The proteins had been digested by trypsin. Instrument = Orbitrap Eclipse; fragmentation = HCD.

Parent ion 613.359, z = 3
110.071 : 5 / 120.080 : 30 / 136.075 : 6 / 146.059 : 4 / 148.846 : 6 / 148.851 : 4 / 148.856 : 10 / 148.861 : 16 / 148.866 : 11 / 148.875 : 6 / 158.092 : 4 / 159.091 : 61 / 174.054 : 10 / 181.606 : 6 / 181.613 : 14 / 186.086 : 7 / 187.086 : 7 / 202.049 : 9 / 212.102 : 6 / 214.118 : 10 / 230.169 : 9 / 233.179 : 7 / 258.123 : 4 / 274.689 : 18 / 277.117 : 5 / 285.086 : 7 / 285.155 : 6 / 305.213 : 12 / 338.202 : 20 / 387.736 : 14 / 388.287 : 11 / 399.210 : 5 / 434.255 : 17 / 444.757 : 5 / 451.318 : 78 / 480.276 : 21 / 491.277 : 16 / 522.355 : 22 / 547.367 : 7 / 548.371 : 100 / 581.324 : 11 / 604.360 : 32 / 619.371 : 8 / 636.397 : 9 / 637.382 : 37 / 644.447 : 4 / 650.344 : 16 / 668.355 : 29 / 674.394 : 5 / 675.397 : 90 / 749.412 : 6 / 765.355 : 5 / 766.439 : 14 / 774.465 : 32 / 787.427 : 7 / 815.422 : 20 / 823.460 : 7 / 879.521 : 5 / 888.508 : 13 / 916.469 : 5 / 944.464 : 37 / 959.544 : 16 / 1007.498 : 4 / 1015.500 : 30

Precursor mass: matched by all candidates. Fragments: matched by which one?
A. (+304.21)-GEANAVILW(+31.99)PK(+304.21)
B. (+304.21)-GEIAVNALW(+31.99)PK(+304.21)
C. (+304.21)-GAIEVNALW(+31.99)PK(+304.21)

(+304.21)-GEIAVNALW(+31.99)PK(+304.21), candidate B. Matched fragment ions of the b and y series: 8 for A, 12 for B and 9 for C.

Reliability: fairly high, 90%
Peak identities:
- 158.092: internal NA-CO
- 159.091: Imm-W
- 186.086: internal NA
- 214.118: internal VN
- 274.689: y2++
- 285.155: internal AVN
- 305.213: intact tag
- 451.318: y1+
- 491.277: b2+
- 548.371: y2+
- 604.360: b3+
- 674.394: y9++
- 675.397: b4+
- 749.412: y3-NH3+
- 766.439: y3+
- 774.465: b5+
- 879.521: y4+
- 888.508: b6+
- 959.544: b7+